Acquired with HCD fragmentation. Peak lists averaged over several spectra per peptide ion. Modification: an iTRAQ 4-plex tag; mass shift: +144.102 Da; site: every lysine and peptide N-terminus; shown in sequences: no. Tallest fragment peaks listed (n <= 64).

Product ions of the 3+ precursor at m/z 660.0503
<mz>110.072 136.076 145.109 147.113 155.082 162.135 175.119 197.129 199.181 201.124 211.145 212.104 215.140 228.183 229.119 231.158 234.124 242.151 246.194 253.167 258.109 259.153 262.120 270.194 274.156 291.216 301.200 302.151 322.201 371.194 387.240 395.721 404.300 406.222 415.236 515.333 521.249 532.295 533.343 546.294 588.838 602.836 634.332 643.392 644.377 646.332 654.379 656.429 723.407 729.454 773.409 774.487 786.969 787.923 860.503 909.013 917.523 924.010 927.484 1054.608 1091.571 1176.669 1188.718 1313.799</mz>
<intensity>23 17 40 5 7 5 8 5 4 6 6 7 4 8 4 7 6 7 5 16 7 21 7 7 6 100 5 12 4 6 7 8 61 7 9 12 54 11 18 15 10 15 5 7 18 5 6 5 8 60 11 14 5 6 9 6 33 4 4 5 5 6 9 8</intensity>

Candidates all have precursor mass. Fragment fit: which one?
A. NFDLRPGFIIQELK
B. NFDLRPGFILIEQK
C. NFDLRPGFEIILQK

Answer: A

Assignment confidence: secure
Peak labels:
  291.216 y1
  404.300 y2
  729.454 y11 2+
  521.249 b3
  145.109 intact tag
  259.153 b1
  533.343 y3
  644.377 y4-NH3
  602.836 b9 2+
  546.294 b8 2+
  774.487 y5
  515.333 y3-H2O
  302.151 internal PGF
  773.409 b5-NH3
  532.295 internal FDLR
  1188.718 y9
  415.236 internal PGFI
  860.503 y13 2+
  723.407 b11 2+
  395.721 b5 2+
  643.392 y4-H2O
  155.082 internal PG
  242.151 internal IQ
  231.158 a1
  270.194 internal LR
  258.109 internal QE
  406.222 b2
  371.194 internal IQE
  787.923 b12 2+
  654.379 prec-NH3 3+
  201.124 internal DL-CO
  634.332 b4
  786.969 y12 2+
  1091.571 b8
  322.201 y4-H2O 2+
  927.484 b7-NH3
  229.119 internal DL